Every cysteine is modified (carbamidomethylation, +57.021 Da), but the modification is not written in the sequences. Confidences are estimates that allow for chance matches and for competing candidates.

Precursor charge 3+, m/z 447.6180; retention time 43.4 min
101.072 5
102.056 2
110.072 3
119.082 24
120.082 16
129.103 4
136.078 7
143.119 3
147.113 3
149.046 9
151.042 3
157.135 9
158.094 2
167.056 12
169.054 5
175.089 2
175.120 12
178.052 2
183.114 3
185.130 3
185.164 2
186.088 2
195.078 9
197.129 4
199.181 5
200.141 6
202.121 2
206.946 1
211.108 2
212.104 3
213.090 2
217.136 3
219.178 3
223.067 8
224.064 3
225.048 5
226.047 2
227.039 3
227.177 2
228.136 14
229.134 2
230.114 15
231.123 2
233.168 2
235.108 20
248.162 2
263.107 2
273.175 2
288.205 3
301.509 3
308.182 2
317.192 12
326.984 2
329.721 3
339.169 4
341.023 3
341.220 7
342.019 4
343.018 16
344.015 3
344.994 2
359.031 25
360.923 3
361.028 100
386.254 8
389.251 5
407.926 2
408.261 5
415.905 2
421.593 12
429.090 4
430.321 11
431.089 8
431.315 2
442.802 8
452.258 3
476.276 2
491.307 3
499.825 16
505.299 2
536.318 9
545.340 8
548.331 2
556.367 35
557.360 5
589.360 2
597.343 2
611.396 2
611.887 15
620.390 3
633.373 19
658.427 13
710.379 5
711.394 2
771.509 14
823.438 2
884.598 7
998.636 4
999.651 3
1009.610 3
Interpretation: TQLNLLLDK[Methyl]LR
P(correct): 90%
Mods: methylation on K9
Calculated mass: 1339.8187 Da
Precursor mass error: +10.0 ppm
Explained intensity: 29%
Source protein: Unconventional myosin-VI (MYO6, Q9UM54)
Location: 649-659
Marked peaks:
y9++ 556.367
y8++ 499.825
b2 230.114
y10-NH3++ 611.887
y6 771.509
y5 658.427
y1 175.120
y3 430.321
y7++ 442.802
y6++ 386.254
y4 545.340
internal LNL 341.220
y7 884.598
immonium Q 101.072
y8 998.636
b2-H2O 212.104
y5++ 329.721
y2 288.205
y8-NH3++ 491.307
y10++ 620.390
y10-H2O++ 611.396
a2 202.121
b2-NH3 213.090
y4++ 273.175
y1-NH3 158.094

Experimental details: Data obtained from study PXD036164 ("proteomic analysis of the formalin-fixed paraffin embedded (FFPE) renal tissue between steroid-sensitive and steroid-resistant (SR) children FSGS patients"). Sampled organism(s): Homo sapiens. Sample details: material: kidney biopsy, formalin-fixed paraffin-embedded; clinical group: focal segmental glomerulosclerosis (children). The peptides come from proteins digested with trypsin. The fragmentation method was HCD, and the measurements were made on Q Exactive HF.